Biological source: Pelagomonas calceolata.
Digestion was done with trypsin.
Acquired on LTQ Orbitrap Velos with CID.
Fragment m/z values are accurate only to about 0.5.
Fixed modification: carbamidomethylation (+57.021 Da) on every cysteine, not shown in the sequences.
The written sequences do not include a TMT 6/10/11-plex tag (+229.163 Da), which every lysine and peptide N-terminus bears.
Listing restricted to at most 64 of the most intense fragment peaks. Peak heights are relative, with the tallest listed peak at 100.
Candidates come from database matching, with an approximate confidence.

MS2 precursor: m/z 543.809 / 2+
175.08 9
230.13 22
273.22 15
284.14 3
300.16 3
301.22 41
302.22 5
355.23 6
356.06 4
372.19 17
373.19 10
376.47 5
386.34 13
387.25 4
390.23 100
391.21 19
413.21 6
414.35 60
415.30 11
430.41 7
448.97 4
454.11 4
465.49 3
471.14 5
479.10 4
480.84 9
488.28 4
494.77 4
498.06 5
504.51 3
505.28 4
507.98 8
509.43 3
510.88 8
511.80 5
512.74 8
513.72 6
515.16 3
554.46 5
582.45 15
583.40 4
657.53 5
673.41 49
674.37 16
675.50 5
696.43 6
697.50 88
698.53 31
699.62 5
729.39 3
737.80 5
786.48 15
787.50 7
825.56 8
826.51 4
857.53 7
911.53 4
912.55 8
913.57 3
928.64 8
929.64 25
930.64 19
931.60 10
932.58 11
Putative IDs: {"ALPADQSR": "99%"}
Share of listed intensity explained: 66%; Cleavages seen: 6 of 7; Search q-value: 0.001; Species: Pelagomonas calceolata; Neutral mass: 1085.603 Da
Fragment annotation:
175.08 → y1
273.22 → a1
301.22 → b1
372.19 → y3-H2O
386.34 → a2
390.23 → y3
391.21 → y3 M+1
414.35 → b2
415.30 → b2 M+1
488.28 → y4-NH3
505.28 → y4
554.46 → a4
582.45 → b4
583.40 → b4 M+1
673.41 → y6
674.37 → y6 M+1
697.50 → b5
698.53 → b5 M+1
786.48 → y7
787.50 → y7 M+1
825.56 → b6
826.51 → b6 M+1
912.55 → b7
913.57 → b7 M+1